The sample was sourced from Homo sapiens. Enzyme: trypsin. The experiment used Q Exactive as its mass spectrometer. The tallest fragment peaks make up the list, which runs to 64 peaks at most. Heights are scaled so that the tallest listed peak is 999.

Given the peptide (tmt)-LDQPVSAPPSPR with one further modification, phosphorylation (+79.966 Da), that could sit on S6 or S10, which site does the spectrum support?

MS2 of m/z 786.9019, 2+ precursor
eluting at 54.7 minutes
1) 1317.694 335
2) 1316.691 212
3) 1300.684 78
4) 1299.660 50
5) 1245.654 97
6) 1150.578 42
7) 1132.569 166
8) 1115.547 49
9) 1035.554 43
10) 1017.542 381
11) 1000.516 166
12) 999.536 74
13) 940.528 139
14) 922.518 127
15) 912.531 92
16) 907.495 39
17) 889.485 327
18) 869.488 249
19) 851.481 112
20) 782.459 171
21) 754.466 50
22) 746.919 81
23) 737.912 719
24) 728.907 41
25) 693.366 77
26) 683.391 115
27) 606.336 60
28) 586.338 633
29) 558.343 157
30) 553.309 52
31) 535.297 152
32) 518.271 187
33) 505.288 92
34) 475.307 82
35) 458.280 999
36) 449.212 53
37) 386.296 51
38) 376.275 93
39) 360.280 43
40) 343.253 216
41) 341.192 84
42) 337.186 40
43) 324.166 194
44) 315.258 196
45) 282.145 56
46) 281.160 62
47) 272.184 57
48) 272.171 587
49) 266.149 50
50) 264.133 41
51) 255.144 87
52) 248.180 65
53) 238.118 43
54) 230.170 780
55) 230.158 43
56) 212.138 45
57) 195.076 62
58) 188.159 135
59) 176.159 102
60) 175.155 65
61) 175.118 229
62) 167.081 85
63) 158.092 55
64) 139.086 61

Compatible with b6 at 869.488 and b7 at 940.528: S10. Not compatible: S6. S10 bears the modification, and the peptide is (tmt)-LDQPVSAPPS(ph)PR.

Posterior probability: 99%
Fragment annotation: y1-NH3 (158.09) | y1 (175.12) | whole tag (230.17) | y2-NH3 (255.14) | int(APP) (266.15) | y2 (272.17) | a1 (315.26) | y3-H3PO4 (341.19) | b1 (343.25) | b2 (458.28) | y5-H3PO4 (535.30) | a3 (558.34) | b3 (586.34) | y6-H3PO4 (606.34) | b4 (683.39) | y7-H3PO4 (693.37) | p-H3PO4++ (737.91) | a5 (754.47) | b5 (782.46) | b6-H2O (851.48) | b6 (869.49) | y9-H3PO4 (889.49) | a7 (912.53) | b7-H2O (922.52) | b7 (940.53) | y10-H3PO4 (1017.54) | y11-H3PO4 (1132.57)